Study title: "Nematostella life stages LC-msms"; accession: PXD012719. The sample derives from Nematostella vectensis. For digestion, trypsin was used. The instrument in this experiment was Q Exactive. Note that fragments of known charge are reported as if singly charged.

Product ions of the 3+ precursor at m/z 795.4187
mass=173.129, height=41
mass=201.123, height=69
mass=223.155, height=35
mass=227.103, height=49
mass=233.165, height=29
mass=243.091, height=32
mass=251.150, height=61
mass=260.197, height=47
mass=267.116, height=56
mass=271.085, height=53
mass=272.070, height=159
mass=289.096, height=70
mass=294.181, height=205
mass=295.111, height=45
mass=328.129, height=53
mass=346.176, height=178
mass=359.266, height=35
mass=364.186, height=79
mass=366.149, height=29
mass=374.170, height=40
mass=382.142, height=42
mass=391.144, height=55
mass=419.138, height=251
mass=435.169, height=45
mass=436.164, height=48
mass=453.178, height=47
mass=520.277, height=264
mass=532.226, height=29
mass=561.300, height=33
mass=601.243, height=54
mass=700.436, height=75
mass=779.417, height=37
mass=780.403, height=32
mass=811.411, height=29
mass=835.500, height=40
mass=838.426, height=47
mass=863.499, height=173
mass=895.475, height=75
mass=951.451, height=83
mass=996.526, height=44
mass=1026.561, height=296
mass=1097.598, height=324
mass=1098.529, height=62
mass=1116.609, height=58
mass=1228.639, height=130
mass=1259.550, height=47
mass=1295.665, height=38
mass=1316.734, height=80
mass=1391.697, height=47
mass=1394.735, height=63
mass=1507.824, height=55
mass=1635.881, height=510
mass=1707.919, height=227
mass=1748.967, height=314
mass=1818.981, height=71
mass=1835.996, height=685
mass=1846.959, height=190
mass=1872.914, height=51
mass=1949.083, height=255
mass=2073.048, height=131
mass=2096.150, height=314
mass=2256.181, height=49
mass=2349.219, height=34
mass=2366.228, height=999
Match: QC[Carbamidomethyl]FLSLGALVNRITYQPEFK [very strong]
PTMs: carbamidomethylation on C2 | Intensity explained: 50% | Cleavages seen: 11 of 19 | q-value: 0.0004 | Protein: Vitellogenin (NEMVEDRAFT_v1g205229, A7S177) | Taxon: Nematostella vectensis | Measured neutral mass: 2383.234 Da | Order not shown by the fragments: G7-A8, N11-Q16, P17-E18, F19-K20
Fragment annotation: 173.13 -> internal-LS-CO; 201.12 -> internal-LS; 227.10 -> internal-PE; 271.09 -> b2-H2O; 272.07 -> b2-NH3; 289.10 -> b2; 294.18 -> y2; 374.17 -> internal-PEF; 419.14 -> b3-NH3; 436.16 -> b3; 520.28 -> y4; 532.23 -> b4-NH3; 1295.67 -> y10; 1394.74 -> y11; 1507.82 -> y12; 1635.88 -> y14; 1748.97 -> y15; 1818.98 -> y16-NH3; 1836.00 -> y16; 1846.96 -> b16-H2O; 1949.08 -> y17; 2073.05 -> b18-H2O; 2096.15 -> y18; 2256.18 -> y19